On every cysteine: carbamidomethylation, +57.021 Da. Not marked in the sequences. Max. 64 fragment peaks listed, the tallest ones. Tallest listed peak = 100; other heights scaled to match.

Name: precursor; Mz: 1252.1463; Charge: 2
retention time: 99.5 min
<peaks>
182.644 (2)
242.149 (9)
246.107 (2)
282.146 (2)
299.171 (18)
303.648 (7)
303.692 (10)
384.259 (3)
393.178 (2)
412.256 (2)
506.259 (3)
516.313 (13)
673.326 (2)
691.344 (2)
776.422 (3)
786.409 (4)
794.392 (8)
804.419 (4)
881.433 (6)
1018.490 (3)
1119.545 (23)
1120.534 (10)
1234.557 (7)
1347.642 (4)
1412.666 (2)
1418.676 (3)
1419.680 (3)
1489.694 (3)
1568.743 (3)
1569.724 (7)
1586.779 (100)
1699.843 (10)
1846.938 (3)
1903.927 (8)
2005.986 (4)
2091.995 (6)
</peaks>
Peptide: IQGISTGFIPAALDTHSYDEVIR, 0.99
Elemental formula: C112H175N29O36; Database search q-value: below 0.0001; Protein: Cysteine synthase (cysK, A0AAX1JZP6); Location: 221-243; Taxon: Streptococcus mutans; Measured neutral mass: 2502.278 Da
Ion assignments:
<peaks>
182.644 (2) ?
242.149 (9) b2
246.107 (2) int STG
282.146 (2) b3-17
299.171 (18) b3
303.648 (7) ?
303.692 (10) ?
384.259 (3) a4
393.178 (2) int STGF
412.256 (2) b4
506.259 (3) ?
516.313 (13) y4
673.326 (2) ?
691.344 (2) ?
776.422 (3) a8
786.409 (4) b8-18
794.392 (8) y6
804.419 (4) b8
881.433 (6) y7
1018.490 (3) y8
1119.545 (23) y9
1120.534 (10) ?
1234.557 (7) y10
1347.642 (4) y11
1412.666 (2) ?
1418.676 (3) y12
1419.680 (3) y12+i
1489.694 (3) y13
1568.743 (3) y14-18
1569.724 (7) y14-17
1586.779 (100) y14
1699.843 (10) y15
1846.938 (3) y16
1903.927 (8) y17
2005.986 (4) ?
2091.995 (6) y19
</peaks>

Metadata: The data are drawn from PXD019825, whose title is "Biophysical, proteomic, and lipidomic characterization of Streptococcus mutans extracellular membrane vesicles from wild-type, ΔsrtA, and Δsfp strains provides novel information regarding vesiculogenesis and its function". The analysed material came from Streptococcus mutans serotype C. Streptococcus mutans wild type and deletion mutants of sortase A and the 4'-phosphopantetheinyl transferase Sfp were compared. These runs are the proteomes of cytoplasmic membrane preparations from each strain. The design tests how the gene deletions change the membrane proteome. Recorded for this sample: material: cytoplasmic membrane; medium: Terleckyj defined medium; genotype: wild type. Enzymatic digestion was performed using trypsin. Which instrument? Q Exactive HF.